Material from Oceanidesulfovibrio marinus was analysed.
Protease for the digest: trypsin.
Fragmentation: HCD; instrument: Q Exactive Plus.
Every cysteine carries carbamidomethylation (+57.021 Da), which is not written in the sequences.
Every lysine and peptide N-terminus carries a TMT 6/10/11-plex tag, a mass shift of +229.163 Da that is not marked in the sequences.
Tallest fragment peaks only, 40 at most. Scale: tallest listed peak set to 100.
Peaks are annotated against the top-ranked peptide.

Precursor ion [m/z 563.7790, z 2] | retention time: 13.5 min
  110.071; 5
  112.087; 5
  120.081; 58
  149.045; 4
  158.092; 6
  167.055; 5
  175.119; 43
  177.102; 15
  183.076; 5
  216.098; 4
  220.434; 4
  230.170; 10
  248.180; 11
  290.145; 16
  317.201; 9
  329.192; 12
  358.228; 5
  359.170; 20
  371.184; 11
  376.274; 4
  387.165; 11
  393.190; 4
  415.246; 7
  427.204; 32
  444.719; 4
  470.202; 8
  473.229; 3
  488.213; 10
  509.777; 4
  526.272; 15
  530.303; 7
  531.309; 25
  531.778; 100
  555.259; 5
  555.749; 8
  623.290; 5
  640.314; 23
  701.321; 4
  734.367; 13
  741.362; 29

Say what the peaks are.
| m/z | ion |
|---|---|
| 531.778 | p-CH4SO²⁺ |
| 120.081 | imm F |
| 175.119 | y1 |
| 734.367 | b4 |
| 329.192 | y3-CH4SO |
| 230.170 | cleaved tag |
| 158.092 | y1-NH3 |
| 555.259 | p-NH3²⁺ |
| 358.228 | b1 |
| 112.087 | imm R-NH3 |
| 393.190 | y3 |

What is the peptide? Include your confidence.
QFNDM[+15.9949]AR
Reliability: probable, 95%
Competing matches: n/a

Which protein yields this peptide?
Glucosylglycerol-phosphate synthase (DQK91_06825, A0A6P1ZLR7), residues 249 to 255.